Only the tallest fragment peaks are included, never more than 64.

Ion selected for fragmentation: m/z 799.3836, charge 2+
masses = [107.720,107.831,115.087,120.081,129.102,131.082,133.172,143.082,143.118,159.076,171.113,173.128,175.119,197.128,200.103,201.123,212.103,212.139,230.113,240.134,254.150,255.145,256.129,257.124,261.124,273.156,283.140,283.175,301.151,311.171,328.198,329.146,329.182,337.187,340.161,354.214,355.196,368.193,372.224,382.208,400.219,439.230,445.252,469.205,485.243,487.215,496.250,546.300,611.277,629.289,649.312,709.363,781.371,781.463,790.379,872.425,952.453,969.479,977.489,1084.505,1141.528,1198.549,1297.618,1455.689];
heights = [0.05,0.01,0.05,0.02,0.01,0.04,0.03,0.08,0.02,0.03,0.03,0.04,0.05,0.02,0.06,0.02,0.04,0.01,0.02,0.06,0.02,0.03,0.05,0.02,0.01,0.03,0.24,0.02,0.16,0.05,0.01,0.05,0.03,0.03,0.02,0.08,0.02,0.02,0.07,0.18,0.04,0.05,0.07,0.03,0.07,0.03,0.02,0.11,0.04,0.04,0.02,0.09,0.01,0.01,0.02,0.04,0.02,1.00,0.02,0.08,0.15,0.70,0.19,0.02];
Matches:
1. AAGTVGGDPYYTGNVR, confident, 99%
Monoisotopic mass: 1596.7532 Da
Precursor error: -0.4 ppm
Neutral mass: 1596.753 Da
Stretches of unproven order: G13-V15
Ions assigned: a2 = 115.087; int. GT-CO = 131.082; b2 = 143.082; int. GT = 159.076; int. TV-CO = 173.128; y1 = 175.119; b3 = 200.103; int. TV = 201.123; int. AGT-H2O = 212.103; int. AGT = 230.113; int. PY = 261.124; a4 = 273.156; b4-H2O = 283.140; b4 = 301.151; int. VGGD = 329.146; int. AGTV = 329.182; a5 = 372.224; b5-H2O = 382.208; b5 = 400.219; b6-H2O = 439.230; y4 = 445.252; y8^2 = 485.243; b7-H2O = 496.250; y5 = 546.300; b8-H2O = 611.277; b8 = 629.289; y12^2 = 649.312; y6 = 709.363; precursor-H2O^2 = 790.379; y7 = 872.425; y8-NH3 = 952.453; y8 = 969.479; y9 = 1084.505; y10 = 1141.528; y11 = 1198.549; y12 = 1297.618; y14 = 1455.689

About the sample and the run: The peptides come from proteins digested with trypsin. Data were collected with HCD fragmentation on Orbitrap Exploris 480.